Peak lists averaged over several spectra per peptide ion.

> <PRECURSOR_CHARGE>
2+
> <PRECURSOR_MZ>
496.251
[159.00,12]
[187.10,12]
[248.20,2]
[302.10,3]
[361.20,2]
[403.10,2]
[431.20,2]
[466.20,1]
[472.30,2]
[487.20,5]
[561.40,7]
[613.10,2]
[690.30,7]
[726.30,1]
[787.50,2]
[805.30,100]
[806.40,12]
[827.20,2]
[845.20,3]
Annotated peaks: 248.20 = y2 | 361.20 = y3 | 561.40 = y5 | 690.30 = y6 | 805.30 = y7 | 187.10 = b2 | 302.10 = b3 | 431.20 = b4 | 845.20 = b8 | 472.30 = y4-H2O | 787.50 = y7-H2O | 726.30 = b7-H2O | 827.20 = b8-H2O | 159.00 = a2 | 487.20 = parent-H2O(2+) | 806.40 = y7 isotope
Candidate: SVDEAELTK [99%]
PTMs: none; Elemental formula: C41H70N10O18; Calculated monoisotopic mass: 990.4870 Da; Backbone bonds with an ion: 6 of 8; Protein match: SRP-independent targeting protein 3 homolog (pho88, O42940); Protein's organism: Schizosaccharomyces pombe; Order not shown by the fragments: S1-V2, A5-E6

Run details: The biological source of the sample is Schizosaccharomyces pombe. How were the ions fragmented? By CID. Fragment masses are of low resolution, good to about 0.5 m/z.